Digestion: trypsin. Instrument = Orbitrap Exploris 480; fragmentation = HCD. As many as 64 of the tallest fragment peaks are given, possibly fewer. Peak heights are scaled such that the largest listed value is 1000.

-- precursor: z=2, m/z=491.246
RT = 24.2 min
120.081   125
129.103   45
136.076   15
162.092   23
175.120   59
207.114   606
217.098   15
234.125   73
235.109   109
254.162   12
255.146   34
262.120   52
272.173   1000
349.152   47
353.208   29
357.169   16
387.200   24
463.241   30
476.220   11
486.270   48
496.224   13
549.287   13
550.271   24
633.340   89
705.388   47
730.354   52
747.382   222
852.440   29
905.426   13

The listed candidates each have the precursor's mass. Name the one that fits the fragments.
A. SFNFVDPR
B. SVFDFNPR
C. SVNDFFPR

A, sequence SFNFVDPR. Matched b and y ion counts: 9 for A, 2 for B and 2 for C.

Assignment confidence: near certain, 99%
Assignments:
120.081,Imm-F
175.120,y1
207.114,a2
217.098,b2-H2O
234.125,int(FN-CO)
235.109,b2
254.162,y2-H2O
255.146,y2-NH3
262.120,int(FN)
272.173,y2
349.152,b3
387.200,y3
476.220,int(NFVD)
486.270,y4
496.224,b4
633.340,y5
730.354,y6-NH3
747.382,y6